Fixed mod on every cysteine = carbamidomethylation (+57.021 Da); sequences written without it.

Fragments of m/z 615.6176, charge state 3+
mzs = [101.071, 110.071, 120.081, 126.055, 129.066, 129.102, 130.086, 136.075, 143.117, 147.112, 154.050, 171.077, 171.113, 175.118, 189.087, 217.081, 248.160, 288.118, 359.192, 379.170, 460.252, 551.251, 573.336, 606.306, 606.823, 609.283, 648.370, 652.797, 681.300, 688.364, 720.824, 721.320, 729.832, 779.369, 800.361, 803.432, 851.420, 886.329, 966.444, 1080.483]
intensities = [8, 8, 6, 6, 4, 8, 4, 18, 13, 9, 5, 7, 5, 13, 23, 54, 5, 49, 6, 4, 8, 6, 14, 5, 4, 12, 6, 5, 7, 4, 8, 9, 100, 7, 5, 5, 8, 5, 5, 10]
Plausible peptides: {"SEAVPGSHNDYDIGVER": "99%"}
Chemical formula: C77H117N23O30
Monoisotopic mass: 1843.8337 Da
Precursor error: -1.5 ppm
Backbone bonds with an ion: 13 of 16
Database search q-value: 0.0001
Measured neutral mass: 1843.831 Da
Labelled peaks:
175.118	y1
460.252	y4
573.336	y5
688.364	y6
851.420	y7
966.444	y8
1080.483	y9
609.283	y10^2
652.797	y11^2
681.300	y12^2
729.832	y13^2
779.369	y14^2
217.081	b2
288.118	b3
720.824	y13-18^2
721.320	y13-17^2
189.087	a2
143.117	internal-AV-28
171.113	internal-AV
379.170	internal-PGSH
110.071	imm(H)
136.075	imm(Y)

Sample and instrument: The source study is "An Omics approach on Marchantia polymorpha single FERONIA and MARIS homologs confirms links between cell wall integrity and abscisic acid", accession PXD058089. Organism of origin: Marchantia polymorpha. Sample details: run type: fraction series; material: thallus with rhizoids; pooled conditions: Tak-1, Tak-2, Mpfer-1, Mpmri-1; extract: strong cation exchange fractionation; fraction: SCX fraction 7. The peptides come from proteins digested with trypsin. Spectra were acquired by HCD fragmentation; the instrument was Q Exactive Plus.